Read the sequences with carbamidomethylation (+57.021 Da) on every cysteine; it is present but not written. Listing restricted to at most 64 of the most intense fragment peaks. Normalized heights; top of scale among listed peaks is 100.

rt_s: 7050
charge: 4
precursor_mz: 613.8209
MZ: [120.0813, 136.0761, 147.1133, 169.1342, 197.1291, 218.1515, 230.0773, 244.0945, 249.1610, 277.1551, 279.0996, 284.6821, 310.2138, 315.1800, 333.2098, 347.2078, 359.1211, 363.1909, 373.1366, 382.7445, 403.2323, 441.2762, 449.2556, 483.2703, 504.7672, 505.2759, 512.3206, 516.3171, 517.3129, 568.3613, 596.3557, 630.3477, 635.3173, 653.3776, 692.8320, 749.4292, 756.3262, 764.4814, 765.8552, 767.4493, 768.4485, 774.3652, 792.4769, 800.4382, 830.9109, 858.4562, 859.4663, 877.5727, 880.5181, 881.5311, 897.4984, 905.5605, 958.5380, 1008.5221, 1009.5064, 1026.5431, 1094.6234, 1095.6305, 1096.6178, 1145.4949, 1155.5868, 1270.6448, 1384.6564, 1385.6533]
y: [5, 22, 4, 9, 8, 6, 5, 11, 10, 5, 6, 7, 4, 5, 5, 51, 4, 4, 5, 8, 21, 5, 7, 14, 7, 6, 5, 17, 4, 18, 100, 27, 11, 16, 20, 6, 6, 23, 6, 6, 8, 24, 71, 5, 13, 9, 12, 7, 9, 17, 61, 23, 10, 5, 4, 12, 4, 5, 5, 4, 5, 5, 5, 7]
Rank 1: TGRPALPVLYDNEEPFHIGQAK
Estimated confidence: 99%
Modifications: none
Chemical formula: C111H170N30O33
Monoisotopic mass: 2451.2547 Da
Error: -0.1 ppm
Cleavages seen: 16 of 21
Source protein: transketolase (tkt-1, O17759)
Location: 470-491
Species: Caenorhabditis elegans
Neutral mass: 2451.254 Da
Order taken from the database: T1-R3, P4-A5, P15-F16, G19-Q20
Ions assigned:
- 147.1133: y1+ +K
- 218.1515: y2+ +A
- 403.2323: y4+ +GQ
- 516.3171: y5+ +I
- 653.3776: y6+ +H
- 897.4984: y8+ +PF
- 449.2556: y8++
- 1026.5431: y9+ +E
- 1155.5868: y10+ +E
- 635.3173: y11++ +N
- 1384.6564: y12+ +D
- 692.8320: y12++
- 774.3652: y13++ +Y
- 830.9109: y14++ +L
- 315.1800: b3+ +TGR
- 483.2703: b5+ +PA
- 596.3557: b6+ +L
- 347.2078: b7++ +P
- 792.4769: b8+ +V
- 905.5605: b9+ +L
- 504.7672: y9-H2O++
- 765.8552: y13-NH3++
- 568.3613: a6+
- 764.4814: a8+
- 877.5727: a9+
- 169.1342: internal PV-CO
- 197.1291: internal PV
- 230.0773: internal DN
- 244.0945: internal NE
- 249.1610: internal LY-CO
- 277.1551: internal LY
- 279.0996: internal YD
- 310.2138: internal LPV
- 359.1211: internal DNE
- 373.1366: internal NEE
- 120.0813: Imm-F
- 136.0761: Imm-Y
- 1385.6533: y12+ isotope
Apparently also in the isolation window: KGVNLPGTIVDLPAVSEK (3+), giving y3+ 363.1909, b5+ 512.3206, y6+ 630.3477, b8+ 767.4493, y8+ 858.4562, b11+ 1094.6234

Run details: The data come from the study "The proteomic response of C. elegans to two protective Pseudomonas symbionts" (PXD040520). The biological source of the sample is Caenorhabditis elegans. Sample details: material: whole body; genotype: wild type; treatment: Pseudomonas lurida MYb11; time: 12 h post L4 (young adult); medium: peptone-free medium plates. Proteins were digested with trypsin. Fragmentation was carried out by HCD, with Orbitrap Fusion Lumos as the instrument.